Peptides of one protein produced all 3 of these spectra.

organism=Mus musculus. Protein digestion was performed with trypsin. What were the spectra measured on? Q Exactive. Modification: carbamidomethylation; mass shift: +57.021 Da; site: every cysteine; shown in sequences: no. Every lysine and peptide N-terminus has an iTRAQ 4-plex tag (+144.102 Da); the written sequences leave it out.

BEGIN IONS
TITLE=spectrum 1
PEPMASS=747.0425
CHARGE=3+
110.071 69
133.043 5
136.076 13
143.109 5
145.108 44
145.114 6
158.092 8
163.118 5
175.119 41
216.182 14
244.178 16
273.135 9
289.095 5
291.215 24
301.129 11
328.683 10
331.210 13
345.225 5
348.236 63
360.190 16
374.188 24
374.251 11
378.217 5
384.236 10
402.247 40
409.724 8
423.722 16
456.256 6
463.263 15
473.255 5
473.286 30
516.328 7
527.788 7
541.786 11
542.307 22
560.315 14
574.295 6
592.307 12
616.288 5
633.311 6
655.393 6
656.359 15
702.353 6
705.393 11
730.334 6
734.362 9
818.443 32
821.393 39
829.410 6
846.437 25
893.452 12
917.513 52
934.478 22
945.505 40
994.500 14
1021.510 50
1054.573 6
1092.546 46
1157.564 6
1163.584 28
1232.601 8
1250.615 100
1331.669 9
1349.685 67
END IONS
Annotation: 110.071 [H immonium]; 133.043 [C(cam) immonium]; 136.076 [Y immonium]; 145.108 [tag ion]; 291.215 [y1]; 331.210 [y2-NH3]; 348.236 [y2]; 374.188 [b5²⁺]; 423.722 [b6²⁺]; 463.263 [y3]; 473.255 [b7²⁺]; 541.786 [b8²⁺]; 574.295 [y4-H2O]; 592.307 [y4]; 702.353 [b11²⁺]; 705.393 [y5]; 818.443 [a6]; 829.410 [b6-NH3]; 846.437 [b6]; 893.452 [y7]; 917.513 [a7]; 945.505 [b7]; 994.500 [y8]; 1157.564 [y9]
Candidate peptides:
1. RGQTCVVHYTGMLEDGK (0.99)

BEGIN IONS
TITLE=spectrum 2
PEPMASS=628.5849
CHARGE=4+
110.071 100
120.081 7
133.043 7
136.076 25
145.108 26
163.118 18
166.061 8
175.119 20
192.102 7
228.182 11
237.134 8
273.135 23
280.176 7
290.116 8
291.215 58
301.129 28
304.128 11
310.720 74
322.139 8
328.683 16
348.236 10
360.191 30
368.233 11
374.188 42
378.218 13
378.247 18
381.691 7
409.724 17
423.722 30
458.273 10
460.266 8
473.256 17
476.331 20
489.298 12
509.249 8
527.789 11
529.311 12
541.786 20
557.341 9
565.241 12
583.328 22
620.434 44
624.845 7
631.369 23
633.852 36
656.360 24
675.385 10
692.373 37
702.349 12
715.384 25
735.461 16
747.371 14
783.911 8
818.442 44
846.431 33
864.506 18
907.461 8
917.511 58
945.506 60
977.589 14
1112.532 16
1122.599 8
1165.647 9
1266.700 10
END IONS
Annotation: 110.071 [H immonium]; 133.043 [C(cam) immonium]; 136.076 [Y immonium]; 145.108 [tag ion]; 237.134 [internal-VH]; 273.135 [internal-HY-CO]; 290.116 [internal-TGM]; 291.215 [y1]; 301.129 [internal-HY]; 304.128 [internal-YTG-H2O]; 310.720 [y3²⁺]; 322.139 [internal-YTG]; 368.233 [y4²⁺]; 374.188 [b5²⁺]; 423.722 [b6²⁺]; 473.256 [b7²⁺]; 489.298 [y6²⁺]; 541.786 [b8²⁺]; 583.328 [y8²⁺]; 620.434 [y3]; 624.845 [y9-H2O²⁺]; 633.852 [y9²⁺]; 702.349 [b11²⁺]; 715.384 [y10²⁺]; 735.461 [y4]; 747.371 [b5]; 783.911 [y11²⁺]; 818.442 [a6]; 846.431 [b6]; 864.506 [y5]; 917.511 [a7]; 945.506 [b7]; 977.589 [y6]; 1165.647 [y8]; 1266.700 [y9]
Candidate peptides:
1. RGQTCVVHYTGMLEDGKK (0.99)

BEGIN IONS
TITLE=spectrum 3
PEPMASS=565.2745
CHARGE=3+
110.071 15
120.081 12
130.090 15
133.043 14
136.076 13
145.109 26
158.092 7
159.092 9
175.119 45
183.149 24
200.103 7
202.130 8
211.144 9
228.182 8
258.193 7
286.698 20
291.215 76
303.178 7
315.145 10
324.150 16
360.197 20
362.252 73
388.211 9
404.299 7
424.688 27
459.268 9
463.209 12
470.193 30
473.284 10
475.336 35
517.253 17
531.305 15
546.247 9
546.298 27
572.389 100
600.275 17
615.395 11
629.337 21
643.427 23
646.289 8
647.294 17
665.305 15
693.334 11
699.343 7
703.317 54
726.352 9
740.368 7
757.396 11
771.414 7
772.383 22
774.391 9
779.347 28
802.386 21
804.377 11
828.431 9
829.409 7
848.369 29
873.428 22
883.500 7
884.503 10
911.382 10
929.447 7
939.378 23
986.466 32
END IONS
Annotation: 145.109 [tag ion]; 158.092 [y1-NH3]; 159.092 [W immonium]; 175.119 [y1]; 202.130 [b1]; 303.178 [y2]; 360.197 [y3]; 388.211 [b2]; 459.268 [y4]; 517.253 [b3]; 546.298 [y5]; 629.337 [y6-CH4SO]; 646.289 [b4]; 693.334 [y6]; 703.317 [b5]; 757.396 [y7-CH4SO]; 774.391 [a6]; 802.386 [b6]; 828.431 [y8-CH4SO]; 873.428 [b7]
Candidate peptides:
1. GWEEGVAQM[Oxidation]SVGQR (0.99)

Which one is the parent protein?
Peptidyl-prolyl cis-trans isomerase FKBP1A (Fkbp1a, P26883).

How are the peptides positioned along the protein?
RGQTCVVHYTGMLEDGK (19-35), RGQTCVVHYTGMLEDGKK (19-36), GWEEGVAQMSVGQR (59-72).

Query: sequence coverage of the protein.
Covered: 32 of 108 residues = 30%.